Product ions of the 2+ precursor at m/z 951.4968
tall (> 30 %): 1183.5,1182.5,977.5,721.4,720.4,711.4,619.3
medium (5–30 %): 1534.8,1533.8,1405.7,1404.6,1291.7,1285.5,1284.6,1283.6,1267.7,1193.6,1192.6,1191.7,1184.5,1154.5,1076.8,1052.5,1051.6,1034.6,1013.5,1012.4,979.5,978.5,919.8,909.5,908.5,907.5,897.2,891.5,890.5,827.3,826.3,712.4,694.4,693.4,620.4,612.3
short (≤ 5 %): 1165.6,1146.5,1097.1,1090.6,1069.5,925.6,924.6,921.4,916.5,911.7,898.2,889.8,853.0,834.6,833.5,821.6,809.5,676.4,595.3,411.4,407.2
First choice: (+42.01)-VNIENVDVSGITPDIFK
Reliability: 0.80
Also possible: none
Neutral mass: 1900.979 Da
Interpreted peaks: 407.2 (y(3)), 619.3 (y(5)), 720.4 (y(6)), 833.5 (y(7)), 890.5 (y(8)), 977.5 (y(9)), 1191.7 (y(11)), 1404.6 (y(13)), 1533.8 (y(14)), 612.3 (b(5)), 711.4 (b(6)), 826.3 (b(7)), 1012.4 (b(9)), 1069.5 (b(10)), 1182.5 (b(11)), 1283.6 (b(12)), 595.3 (b(5)-NH3), 693.4 (b(6)-H2O), 694.4 (b(6)-NH3), 907.5 (b(8)-H2O), 908.5 (b(8)-NH3), 1051.6 (b(10)-H2O), 1165.6 (b(11)-NH3), 620.4 (y(5) isotope), 712.4 (b(6) isotope), 721.4 (y(6) isotope), 827.3 (b(7) isotope), 891.5 (y(8) isotope), 909.5 (b(8)-NH3 isotope), 978.5 (y(9) isotope), 1013.5 (b(9) isotope), 1183.5 (b(11) isotope), 1192.6 (y(11) isotope), 1284.6 (b(12) isotope), 1405.7 (y(13) isotope), 1534.8 (y(14) isotope)

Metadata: Sampled organism(s): Trypanosoma cruzi Dm28c. Sample conditions: strain: Dm28c; genotype: wild type. For digestion, trypsin was used. Spectra were acquired on LTQ Orbitrap XL ETD. The fragment scans are low resolution (about ±0.5 m/z).